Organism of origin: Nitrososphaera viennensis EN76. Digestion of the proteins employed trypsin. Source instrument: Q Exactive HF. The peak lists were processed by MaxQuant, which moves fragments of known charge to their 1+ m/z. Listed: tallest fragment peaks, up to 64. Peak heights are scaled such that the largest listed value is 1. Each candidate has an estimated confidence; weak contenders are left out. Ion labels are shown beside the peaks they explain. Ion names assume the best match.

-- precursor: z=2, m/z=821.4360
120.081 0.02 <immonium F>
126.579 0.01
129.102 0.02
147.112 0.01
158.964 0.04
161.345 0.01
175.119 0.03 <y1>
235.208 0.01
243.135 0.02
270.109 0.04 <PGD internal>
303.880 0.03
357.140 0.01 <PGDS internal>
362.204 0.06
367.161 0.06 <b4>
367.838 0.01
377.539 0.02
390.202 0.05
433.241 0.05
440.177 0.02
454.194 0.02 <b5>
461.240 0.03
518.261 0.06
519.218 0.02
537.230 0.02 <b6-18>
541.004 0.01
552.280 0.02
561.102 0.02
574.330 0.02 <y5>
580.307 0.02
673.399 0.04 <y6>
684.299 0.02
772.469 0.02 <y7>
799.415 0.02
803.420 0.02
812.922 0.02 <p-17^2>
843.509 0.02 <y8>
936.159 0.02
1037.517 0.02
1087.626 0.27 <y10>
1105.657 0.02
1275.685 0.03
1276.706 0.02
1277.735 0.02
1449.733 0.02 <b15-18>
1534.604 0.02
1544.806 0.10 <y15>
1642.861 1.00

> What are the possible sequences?
PPGDSTPFAVVGQTLR (almost certain)

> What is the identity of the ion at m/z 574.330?
Ion y5 is the peak at m/z 574.330: the last 5 residues (GQTLR), charge 1+.

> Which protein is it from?
ABC efflux transporter, FtsX-domain permease protein (NVIE_028560, A0A060HPR4), residues 165 to 180.

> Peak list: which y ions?
y1, y5, y6, y7, y8, y10 and y15.